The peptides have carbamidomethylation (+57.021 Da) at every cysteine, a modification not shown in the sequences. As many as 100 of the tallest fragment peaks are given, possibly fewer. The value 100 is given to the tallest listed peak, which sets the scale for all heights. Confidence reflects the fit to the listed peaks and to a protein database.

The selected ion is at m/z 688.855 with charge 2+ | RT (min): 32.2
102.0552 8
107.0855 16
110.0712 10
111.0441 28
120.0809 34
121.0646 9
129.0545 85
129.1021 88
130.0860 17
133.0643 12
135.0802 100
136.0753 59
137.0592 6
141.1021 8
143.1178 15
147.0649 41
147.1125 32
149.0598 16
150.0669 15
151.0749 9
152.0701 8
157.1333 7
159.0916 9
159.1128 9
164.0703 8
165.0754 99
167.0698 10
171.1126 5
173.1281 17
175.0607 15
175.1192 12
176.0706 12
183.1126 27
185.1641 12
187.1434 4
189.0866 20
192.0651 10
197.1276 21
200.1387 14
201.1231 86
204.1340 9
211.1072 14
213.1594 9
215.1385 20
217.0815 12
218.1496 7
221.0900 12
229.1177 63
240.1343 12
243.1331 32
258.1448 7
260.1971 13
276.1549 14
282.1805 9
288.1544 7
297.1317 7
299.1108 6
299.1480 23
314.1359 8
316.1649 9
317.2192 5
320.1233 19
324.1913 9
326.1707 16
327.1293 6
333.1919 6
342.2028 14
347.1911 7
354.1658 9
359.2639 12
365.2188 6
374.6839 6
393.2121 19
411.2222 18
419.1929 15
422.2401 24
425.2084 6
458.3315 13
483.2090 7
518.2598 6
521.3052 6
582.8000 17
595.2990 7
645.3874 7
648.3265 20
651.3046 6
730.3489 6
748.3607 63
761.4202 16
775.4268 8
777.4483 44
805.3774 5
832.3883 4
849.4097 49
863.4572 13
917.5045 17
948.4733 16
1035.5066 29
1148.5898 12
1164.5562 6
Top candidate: EVLSVTPNDGFAK [99%]
Molecular formula: C61H97N15O21
Share of listed intensity explained: 36%
Source protein: Aspartyl/asparaginyl beta-hydroxylase (ASPH, Q12797)
Position in protein: 479-491
Species: Homo sapiens
Observed mass: 1375.695 Da
Stretches of unproven order: E1-V2, N8-D9
Peak assignments: 102.0552 is a1, 120.0809 is imm F, 129.1021 is y1-H2O, 130.0860 is y1-NH3, 147.1125 is y1, 200.1387 is y2-H2O, 201.1231 is a2, 211.1072 is b2-H2O, 218.1496 is y2, 229.1177 is b2, 288.1544 is int SVT, 320.1233 is int DGF, 324.1913 is b3-H2O, 327.1293 is int PND, 342.2028 is b3, 365.2188 is y3, 374.6839 is y7++, 411.2222 is b4-H2O, 422.2401 is y4, 425.2084 is y8++, 518.2598 is y10++, 651.3046 is y6, 730.3489 is y7-H2O, 748.3607 is y7, 832.3883 is y8-NH3, 849.4097 is y8, 948.4733 is y9, 1035.5066 is y10, 1148.5898 is y11

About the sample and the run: The sample analysed here came from Homo sapiens. Sample details: run type: fraction series; strain: MHCC97H; material: cells; health: hepatocellular carcinoma; method: Q Exactive, data-dependent LC-MS/MS. Fragment ions were generated by HCD.